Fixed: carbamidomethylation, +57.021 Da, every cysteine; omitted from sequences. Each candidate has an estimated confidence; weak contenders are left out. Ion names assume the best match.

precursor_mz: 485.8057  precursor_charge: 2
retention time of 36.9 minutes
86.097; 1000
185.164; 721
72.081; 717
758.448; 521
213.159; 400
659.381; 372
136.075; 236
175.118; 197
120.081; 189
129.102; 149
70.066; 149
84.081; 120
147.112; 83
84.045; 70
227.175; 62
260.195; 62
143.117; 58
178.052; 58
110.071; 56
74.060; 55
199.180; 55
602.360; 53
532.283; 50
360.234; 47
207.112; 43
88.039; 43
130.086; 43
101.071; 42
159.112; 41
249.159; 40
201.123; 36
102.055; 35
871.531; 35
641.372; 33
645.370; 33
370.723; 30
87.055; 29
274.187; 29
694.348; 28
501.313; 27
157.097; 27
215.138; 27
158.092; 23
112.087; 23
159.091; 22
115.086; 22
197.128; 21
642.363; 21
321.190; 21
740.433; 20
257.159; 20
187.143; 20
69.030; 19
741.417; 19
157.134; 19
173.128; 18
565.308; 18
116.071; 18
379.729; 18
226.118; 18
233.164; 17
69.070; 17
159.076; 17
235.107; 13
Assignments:
mz,ion
72.081,imm. V
74.060,imm. T
86.097,imm. L/I
87.055,imm. N
112.087,imm. R-NH3
129.102,internal VG-CO
157.097,internal VG
158.092,y1-NH3
159.076,internal GT
175.118,y1
185.164,a2
213.159,b2
257.159,y2-NH3
274.187,y2
321.190,y6-H2O++
370.723,y7-H2O++
379.729,y7++
501.313,y4
602.360,y5
641.372,y6-H2O
659.381,y6
740.433,y7-H2O
741.417,y7-NH3
758.448,y7
871.531,y8
Peptide call: VLVGTNLVR
Chance of being right: 99%
Other possibilities: none
Modifications: none
Elemental formula: C43H79N13O12
Matched intensity: 70%
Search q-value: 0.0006
From protein: Vacuolar protein sorting-associated protein 35 (PHATR_43830, B5Y4G7)
Position in protein: 607-615

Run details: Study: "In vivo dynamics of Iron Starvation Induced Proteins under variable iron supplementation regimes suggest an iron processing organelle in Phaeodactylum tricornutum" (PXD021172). The specimen is from Phaeodactylum tricornutum. The sample: material: cells. Digestion was done with trypsin. These spectra were measured on Q Exactive Plus.